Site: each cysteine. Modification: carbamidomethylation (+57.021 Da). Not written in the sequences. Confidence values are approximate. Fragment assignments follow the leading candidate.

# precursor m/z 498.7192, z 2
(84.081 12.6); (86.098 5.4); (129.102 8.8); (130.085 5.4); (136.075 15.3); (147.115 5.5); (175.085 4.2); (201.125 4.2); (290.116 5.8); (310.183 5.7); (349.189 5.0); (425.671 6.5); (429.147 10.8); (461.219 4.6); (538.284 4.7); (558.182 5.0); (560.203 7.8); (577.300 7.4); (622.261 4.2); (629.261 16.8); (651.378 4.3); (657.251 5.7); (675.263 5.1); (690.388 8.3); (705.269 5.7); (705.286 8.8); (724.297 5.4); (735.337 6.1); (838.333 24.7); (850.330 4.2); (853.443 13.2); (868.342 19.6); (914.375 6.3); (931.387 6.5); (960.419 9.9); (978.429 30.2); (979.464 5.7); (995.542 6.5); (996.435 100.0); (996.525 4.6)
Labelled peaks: 147.115 [y1 +K]; 622.261 [y4 +WCE]; 735.337 [y5 +I]; 850.330 [b6]; 129.102 [y1-H2O]; 130.085 [y1-NH3]; 84.081 [imm. K-NH3]; 86.098 [imm. L/I]
Best candidate: TCIWCEK [90%]
Elemental formula: C42H65N11O13S2
Precursor mass error: +3.4 ppm
Explained intensity: 12%
Bond coverage: 3 of 6
Order not shown by the fragments: T1-C2, W4-E6

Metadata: The sample was taken from Schistosoma haematobium. Recorded for this sample: run type: fraction series; strain: Egyptian strain; extract: OFFGEL fraction, trypsin digest; fraction: 10. The digest was prepared with trypsin. Run on TripleTOF 5600.